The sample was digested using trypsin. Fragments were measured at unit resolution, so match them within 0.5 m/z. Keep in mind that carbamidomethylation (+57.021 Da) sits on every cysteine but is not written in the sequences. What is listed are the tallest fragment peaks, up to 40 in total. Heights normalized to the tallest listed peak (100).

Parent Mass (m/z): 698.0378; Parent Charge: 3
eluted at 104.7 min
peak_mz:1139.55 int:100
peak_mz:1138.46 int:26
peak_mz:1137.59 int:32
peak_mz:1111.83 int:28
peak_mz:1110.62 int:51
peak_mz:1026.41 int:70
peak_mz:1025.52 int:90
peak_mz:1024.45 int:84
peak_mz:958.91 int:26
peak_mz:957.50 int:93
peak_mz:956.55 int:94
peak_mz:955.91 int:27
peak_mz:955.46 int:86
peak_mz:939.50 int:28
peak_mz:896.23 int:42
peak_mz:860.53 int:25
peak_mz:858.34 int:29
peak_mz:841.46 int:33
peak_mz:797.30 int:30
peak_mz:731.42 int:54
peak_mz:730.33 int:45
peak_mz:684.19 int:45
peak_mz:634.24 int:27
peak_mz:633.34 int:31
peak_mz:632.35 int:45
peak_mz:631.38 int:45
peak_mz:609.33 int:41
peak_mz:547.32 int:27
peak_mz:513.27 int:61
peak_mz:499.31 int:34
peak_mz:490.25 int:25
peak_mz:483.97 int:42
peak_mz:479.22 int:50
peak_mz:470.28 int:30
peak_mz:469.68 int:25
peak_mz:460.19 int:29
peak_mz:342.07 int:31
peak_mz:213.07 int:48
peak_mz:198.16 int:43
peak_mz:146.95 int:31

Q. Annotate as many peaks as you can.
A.
mz,ion
146.95,y1 +K
460.19,y4 +LSL
631.38,y6 +GN
730.33,y7 +V
858.34,y8 +Q
955.46,y9 +P
797.30,y15^2
499.31,b4
342.07,b6^2 +PS
1024.45,b9 +PDE
1137.59,b10 +L
731.42,b13^2 +PQV
469.68,y9-H2O^2 or y9-NH3^2
1138.46,b10 M+1

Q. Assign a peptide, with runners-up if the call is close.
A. LDRNPSPDELPQVGNLSLK
Probability correct: 99%

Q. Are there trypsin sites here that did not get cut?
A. 1 altogether: after R3.

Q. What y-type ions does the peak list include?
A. y1, y4, y6, y7, y8, y9 and y15.

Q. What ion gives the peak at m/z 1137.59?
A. m/z 1137.59 = b10; the first 10 residues (LDRNPSPDEL), charge 1+.